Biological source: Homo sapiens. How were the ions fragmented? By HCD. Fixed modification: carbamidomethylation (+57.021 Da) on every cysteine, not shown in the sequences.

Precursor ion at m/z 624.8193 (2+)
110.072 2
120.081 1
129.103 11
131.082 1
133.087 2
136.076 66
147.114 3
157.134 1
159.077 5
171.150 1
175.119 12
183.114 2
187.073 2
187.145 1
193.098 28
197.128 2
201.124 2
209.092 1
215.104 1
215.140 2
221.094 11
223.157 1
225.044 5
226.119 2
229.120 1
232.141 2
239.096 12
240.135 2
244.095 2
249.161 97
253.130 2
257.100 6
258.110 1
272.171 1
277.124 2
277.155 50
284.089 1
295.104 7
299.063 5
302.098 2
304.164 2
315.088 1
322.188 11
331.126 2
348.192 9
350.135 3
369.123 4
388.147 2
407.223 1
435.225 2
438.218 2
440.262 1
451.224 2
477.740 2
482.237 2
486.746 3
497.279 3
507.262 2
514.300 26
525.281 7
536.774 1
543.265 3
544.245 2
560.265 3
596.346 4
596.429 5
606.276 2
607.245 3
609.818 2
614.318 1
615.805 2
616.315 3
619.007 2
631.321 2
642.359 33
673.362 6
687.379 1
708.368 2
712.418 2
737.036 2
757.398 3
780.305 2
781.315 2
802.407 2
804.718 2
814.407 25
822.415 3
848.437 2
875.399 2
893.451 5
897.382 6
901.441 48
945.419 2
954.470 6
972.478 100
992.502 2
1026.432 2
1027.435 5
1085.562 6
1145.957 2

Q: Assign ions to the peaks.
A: y1 = 175.119 | y2 = 304.164 | y4 = 514.300 | y5 = 642.359 | y7 = 814.407 | y8 = 901.441 | y8 2+ = 451.224 | y9 = 972.478 | y9 2+ = 486.746 | y10 = 1085.562 | b2 = 277.155 | b3 = 348.192 | b4 = 435.225 | y4-NH3 = 497.279 | y9-H2O = 954.470 | y9-H2O 2+ = 477.740 | a2 = 249.161 | prec-H2O 2+ = 615.805 | AS-CO internal = 131.082 | AS internal = 159.077 | QP internal = 226.119 | DQ internal = 244.095 | ASGD internal = 331.126 | SGDQ internal = 388.147 | imm. Y = 136.076

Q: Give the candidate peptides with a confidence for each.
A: YLASGDQPLER [99%]

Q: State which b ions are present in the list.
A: b2, b3 and b4.